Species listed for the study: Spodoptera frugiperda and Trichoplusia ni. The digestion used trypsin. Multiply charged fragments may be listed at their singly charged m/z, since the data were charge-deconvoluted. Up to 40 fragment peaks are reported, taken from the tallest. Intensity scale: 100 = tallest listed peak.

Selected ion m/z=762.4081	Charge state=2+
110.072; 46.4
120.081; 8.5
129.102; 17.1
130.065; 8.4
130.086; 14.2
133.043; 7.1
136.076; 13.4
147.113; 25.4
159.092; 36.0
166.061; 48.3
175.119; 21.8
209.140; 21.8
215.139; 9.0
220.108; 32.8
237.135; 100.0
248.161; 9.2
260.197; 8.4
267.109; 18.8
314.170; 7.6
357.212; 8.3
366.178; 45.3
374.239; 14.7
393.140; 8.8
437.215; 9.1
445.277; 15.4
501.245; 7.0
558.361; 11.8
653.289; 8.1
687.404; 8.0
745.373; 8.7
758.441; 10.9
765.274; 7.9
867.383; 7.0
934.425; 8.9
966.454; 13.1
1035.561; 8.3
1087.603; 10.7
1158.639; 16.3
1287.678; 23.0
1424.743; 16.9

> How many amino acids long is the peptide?
It has 14 residues.

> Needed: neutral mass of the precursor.
It is 1522.802 Da, since (m/z − 1.00728) × 2 gives that value.

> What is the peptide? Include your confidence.
1. VHEASEIAELANIK | 0.99

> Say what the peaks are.
110.072 imm H, 129.102 y1-H2O, 130.086 y1-NH3, 147.113 y1, 209.140 a2, 237.135 b2, 260.197 y2, 267.109 internal-HE, 314.170 internal-EIA, 357.212 y3-NH3, 366.178 b3, 374.239 y3, 437.215 b4, 445.277 y4, 558.361 y5, 653.289 b6, 687.404 y6, 758.441 y7, 966.454 b9, 1087.603 y10, 1158.639 y11, 1287.678 y12, 1424.743 y13

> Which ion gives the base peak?
Identity of m/z 237.135: b2 - the first 2 residues (VH), charge 1+.

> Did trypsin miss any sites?
There are none.